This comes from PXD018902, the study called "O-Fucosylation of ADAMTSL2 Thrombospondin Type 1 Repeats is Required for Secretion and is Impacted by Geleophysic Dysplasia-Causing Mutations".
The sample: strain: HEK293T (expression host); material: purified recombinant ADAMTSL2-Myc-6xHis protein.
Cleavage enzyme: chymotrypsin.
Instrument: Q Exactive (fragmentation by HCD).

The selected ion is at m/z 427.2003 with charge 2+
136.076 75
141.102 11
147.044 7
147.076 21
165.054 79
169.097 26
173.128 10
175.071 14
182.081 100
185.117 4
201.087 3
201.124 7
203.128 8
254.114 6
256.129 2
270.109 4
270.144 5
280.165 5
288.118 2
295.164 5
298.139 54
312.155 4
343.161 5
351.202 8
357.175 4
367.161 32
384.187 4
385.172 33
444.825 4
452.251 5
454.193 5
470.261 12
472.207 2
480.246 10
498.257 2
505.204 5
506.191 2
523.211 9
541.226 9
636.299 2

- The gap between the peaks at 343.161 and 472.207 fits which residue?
  It works out to 129.046, which fits glutamate (E) (residue mass 129.043).

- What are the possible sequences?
  SSPAESLY
ID confidence: 0.99

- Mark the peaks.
  136.076 [Imm-Y] | 147.076 [a2] | 175.071 [b2] | 182.081 [y1] | 254.114 [b3-H2O] | 256.129 [SPA internal] | 270.109 [AES-H2O internal] | 288.118 [AES internal] | 295.164 [y2] | 298.139 [PAE internal] | 343.161 [b4] | 385.172 [SPAE internal] | 454.193 [b5-H2O] | 472.207 [b5] | 498.257 [PAESL internal] | 541.226 [b6-H2O]

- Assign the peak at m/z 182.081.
  The ion at m/z 182.081 is y1, corresponding to the last residue (Y), charge 1+.

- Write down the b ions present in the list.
  b2, b4 and b5.

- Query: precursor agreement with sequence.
  Calculated m/z: 427.2005; error: -0.5 ppm.